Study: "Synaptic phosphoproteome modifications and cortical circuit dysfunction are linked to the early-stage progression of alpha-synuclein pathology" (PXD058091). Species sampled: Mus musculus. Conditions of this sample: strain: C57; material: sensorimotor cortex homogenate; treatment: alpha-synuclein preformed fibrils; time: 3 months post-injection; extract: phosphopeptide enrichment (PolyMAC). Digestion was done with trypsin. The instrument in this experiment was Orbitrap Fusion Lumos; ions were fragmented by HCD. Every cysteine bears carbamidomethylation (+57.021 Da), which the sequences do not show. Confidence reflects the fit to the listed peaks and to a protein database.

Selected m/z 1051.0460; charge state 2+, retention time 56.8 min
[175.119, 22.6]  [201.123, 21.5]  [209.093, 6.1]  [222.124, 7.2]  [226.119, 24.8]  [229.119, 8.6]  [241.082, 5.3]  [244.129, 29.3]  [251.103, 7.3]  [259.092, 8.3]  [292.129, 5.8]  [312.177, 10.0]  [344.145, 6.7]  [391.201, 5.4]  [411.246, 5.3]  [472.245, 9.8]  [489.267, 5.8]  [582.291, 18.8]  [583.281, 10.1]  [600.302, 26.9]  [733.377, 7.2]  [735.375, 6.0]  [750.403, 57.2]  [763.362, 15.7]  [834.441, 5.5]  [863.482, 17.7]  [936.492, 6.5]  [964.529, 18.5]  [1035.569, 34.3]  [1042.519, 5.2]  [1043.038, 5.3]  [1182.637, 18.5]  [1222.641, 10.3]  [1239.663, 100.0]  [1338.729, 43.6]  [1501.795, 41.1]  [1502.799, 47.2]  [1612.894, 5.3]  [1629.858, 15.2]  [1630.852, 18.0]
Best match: DIDKQYVGFATLPNQVHR [99%]
Mods: none | Molecular formula: C94H145N27O28 | Calculated mass: 2100.0752 Da | Intensity explained: 85% | Bond coverage: 14 of 17 | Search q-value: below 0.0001 | Measured neutral mass: 2100.077 Da | Residues whose order the peaks leave open: D1-I2, P13-Q15
Fragment assignments: y1+ at 175.119 | a2+ at 201.123 | b2+ at 229.119 | internal DK at 244.129 | internal QY at 292.129 | y2+ at 312.177 | b3+ at 344.145 | y3+ at 411.246 | b4+ at 472.245 | b5-H2O+ at 582.291 | b5+ at 600.302 | y6-NH3+ at 733.377 | y6+ at 750.403 | b6+ at 763.362 | y7+ at 863.482 | y8+ at 964.529 | y9+ at 1035.569 | precursor-NH3++ at 1042.519 | y10+ at 1182.637 | y11-NH3+ at 1222.641 | y11+ at 1239.663 | y12+ at 1338.729 | y13+ at 1501.795 | y13+ isotope at 1502.799 | y14+ at 1629.858 | y14+ isotope at 1630.852